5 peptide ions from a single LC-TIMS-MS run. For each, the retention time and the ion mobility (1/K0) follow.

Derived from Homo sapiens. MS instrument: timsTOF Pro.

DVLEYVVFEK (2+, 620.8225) RT 77.1 min; 1/K0 = 0.904
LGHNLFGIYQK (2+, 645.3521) RT 48.2 min; 1/K0 = 0.966
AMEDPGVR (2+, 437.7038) RT 22.0 min; 1/K0 = 0.775
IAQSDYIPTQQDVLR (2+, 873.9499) RT 56.8 min; 1/K0 = 1.084
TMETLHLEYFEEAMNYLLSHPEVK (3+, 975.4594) RT 103.9 min; 1/K0 = 1.157